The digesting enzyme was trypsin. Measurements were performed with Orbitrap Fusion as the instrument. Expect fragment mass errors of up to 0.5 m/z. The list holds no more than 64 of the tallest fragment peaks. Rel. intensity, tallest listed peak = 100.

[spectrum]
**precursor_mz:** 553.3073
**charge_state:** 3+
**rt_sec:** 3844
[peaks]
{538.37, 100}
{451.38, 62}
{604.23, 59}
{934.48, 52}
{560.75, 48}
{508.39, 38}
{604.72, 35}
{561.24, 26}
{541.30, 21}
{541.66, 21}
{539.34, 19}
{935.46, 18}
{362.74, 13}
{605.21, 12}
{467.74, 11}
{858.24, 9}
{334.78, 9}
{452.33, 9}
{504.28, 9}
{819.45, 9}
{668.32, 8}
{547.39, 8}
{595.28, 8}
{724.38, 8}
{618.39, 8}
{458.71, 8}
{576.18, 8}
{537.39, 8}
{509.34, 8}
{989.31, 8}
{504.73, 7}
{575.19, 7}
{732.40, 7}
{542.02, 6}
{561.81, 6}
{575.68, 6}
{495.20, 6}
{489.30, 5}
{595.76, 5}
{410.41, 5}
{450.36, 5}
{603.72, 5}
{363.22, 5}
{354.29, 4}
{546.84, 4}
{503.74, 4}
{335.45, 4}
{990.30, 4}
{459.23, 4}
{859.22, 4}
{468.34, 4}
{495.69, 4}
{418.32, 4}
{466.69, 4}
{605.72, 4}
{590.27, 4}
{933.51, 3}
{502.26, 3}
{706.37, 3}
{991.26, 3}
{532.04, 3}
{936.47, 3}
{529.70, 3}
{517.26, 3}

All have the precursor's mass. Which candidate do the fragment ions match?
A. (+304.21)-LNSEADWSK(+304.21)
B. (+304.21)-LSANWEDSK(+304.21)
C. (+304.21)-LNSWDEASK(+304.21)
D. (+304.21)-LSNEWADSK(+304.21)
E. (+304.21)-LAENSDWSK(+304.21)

E. Matched fragment ions of the b and y series: 8 for A, 5 for B, 4 for C, 6 for D and 10 for E.

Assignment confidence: very high, 99%
Interpreted peaks:
451.38	y1
538.37	y2
724.38	y3
362.74	y3^2+
418.32	b1
489.30	b2
618.39	b3
732.40	b4
819.45	b5
934.48	b6
467.74	b6^2+
560.75	b7^2+
604.23	b8^2+
458.71	b6-H2O^2+
595.28	b8-H2O^2+
547.39	precursor-H2O^3+
452.33	y1 isotope
539.34	y2 isotope
935.46	b6 isotope